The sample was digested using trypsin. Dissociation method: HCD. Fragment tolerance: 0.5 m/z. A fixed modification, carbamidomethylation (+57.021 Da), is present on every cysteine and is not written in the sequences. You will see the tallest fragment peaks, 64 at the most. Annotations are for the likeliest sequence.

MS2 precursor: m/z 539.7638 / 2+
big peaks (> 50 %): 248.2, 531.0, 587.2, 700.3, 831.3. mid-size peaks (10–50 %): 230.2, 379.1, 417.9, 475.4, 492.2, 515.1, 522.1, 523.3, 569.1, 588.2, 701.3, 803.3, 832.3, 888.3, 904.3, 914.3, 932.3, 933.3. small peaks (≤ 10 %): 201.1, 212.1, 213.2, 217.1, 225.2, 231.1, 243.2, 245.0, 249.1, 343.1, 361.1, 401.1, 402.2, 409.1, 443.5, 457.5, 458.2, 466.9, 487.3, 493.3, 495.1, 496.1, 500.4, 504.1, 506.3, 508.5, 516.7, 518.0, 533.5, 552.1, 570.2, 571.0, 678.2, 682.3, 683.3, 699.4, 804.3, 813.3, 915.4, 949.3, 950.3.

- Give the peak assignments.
  248.2 is y2 +TK; 379.1 is y3 +M; 492.2 is y4 +I; 678.2 is y6 +AD; 417.9 is y7++ +R; 475.4 is y8++ +D; 245.0 is b2 +ED; 401.1 is b3 +R; 587.2 is b5 +AD; 700.3 is b6 +I; 831.3 is b7 +M; 932.3 is b8 +T; 361.1 is y3-H2O; 569.1 is b5-H2O; 682.3 is b6-H2O; 813.3 is b7-H2O; 914.3 is b8-H2O; 217.1 is a2; 803.3 is a7; 531.0 is precursor-H2O++; 493.3 is y4 13C; 588.2 is b5 13C; 701.3 is b6 13C; 832.3 is b7 13C; 933.3 is b8 13C

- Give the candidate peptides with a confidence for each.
  EDRADIMTK 99%

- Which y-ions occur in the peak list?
  y2, y3, y4, y6, y7 and y8.